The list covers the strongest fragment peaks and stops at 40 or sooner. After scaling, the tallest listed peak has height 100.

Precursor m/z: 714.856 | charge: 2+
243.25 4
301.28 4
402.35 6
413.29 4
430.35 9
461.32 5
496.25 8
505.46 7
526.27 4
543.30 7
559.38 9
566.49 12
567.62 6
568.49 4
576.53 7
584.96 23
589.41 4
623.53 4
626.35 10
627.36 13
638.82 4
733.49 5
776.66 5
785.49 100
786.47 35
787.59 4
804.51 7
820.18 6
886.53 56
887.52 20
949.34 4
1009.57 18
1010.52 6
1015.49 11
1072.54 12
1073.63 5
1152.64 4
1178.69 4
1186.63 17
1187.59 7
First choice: IENGETPEEALAR (almost certain, 99%)
Modified residues: none | Formula: C59H97N17O24 | Explained intensity: 72% | Backbone bonds with an ion: 7 of 12 | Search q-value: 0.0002 | From protein: 8-oxo-dGTP diphosphatase (B9G79_14880, A0A1Z3NBD6) | Location: 57-69 | Species: Bdellovibrio bacteriovorus | Order not shown by the fragments: I1-E2, P7-E8, A10-R13
Peak assignments: b2 (243.25), y4-NH3 (413.29), y4 (430.35), b5-NH3 (526.27), b5 (543.30), y5 (559.38), y11-H2O 2+ (584.96), b6-H2O (626.35), b6-NH3 (627.36), y7 (785.49), y7 isotope (786.47), y8 (886.53), y8 isotope (887.52), y9 (1015.49), y10 (1072.54), y10 isotope (1073.63), y11 (1186.63), y11 isotope (1187.59)

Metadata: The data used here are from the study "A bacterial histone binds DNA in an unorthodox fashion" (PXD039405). Sample conditions: organism: Bdellovibrio bacteriovorus; material: cells; extract: sucrose gradient top fraction (soluble cytosolic proteins); method: LTQ Orbitrap Velos, CID, 120 min stepped gradient. For digestion, trypsin was used. The fragments were produced by CID. The fragment scans are low resolution (about ±0.5 m/z).